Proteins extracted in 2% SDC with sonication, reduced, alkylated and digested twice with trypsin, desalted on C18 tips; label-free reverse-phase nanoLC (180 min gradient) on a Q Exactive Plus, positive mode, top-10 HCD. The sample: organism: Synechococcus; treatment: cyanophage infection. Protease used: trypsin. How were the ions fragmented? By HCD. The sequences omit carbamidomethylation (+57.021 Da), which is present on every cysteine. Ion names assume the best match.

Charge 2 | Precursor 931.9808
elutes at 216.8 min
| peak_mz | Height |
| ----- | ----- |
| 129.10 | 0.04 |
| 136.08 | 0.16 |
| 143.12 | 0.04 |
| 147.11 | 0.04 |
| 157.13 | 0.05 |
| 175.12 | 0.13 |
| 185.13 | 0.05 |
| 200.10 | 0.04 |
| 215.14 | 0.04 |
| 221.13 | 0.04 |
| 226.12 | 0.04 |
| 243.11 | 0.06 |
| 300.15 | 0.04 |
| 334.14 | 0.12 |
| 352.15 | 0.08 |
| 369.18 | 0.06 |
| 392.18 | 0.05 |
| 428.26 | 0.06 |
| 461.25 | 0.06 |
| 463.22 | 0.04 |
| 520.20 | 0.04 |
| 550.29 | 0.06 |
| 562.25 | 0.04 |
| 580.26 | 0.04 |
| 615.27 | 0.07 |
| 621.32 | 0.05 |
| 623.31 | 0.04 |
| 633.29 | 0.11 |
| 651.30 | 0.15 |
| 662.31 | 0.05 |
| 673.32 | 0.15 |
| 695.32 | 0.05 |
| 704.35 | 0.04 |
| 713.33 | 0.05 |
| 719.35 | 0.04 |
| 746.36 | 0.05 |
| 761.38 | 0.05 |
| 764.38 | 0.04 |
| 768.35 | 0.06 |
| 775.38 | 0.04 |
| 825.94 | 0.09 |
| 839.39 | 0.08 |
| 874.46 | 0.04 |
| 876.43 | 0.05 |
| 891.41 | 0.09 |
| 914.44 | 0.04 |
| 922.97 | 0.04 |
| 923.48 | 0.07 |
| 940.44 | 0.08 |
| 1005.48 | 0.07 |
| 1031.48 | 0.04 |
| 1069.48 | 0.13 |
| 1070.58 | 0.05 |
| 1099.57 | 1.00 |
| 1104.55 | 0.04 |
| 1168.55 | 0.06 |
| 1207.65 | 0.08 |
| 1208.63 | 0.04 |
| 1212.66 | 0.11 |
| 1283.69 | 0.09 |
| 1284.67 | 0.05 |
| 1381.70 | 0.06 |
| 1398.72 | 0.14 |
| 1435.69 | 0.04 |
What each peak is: Imm-Y (136.08); AL-CO internal (157.13); y1 (175.12); AL internal (185.13); PQ internal (226.12); IDA internal (300.15); b3-H2O (334.14); b3 (352.15); YID internal (392.18); YIDA internal (463.22); y10++ (550.29); b5-H2O (562.25); b5 (580.26); b6-H2O (633.29); b6 (651.30); y6 (662.31); b7-H2O (746.36); y7 (761.38); b7 (764.38); y8 (874.46); prec-H2O++ (922.97); prec-H2O++ isotope (923.48); y10 (1099.57); y11 (1212.66); y12 (1283.69); y13-NH3 (1381.70); y13 (1398.72)
Proposed peptide: STYIDALPQLVEAETGR
Confidence in the match: 99%
Elemental formula: C81H131N21O29; Theoretical neutral mass: 1861.9422 Da; Bond coverage: 9 of 16; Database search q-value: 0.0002; Precursor neutral mass: 1861.947 Da; Order not fixed by the main ion series: S1-Y3, P8-Q9, E12-G16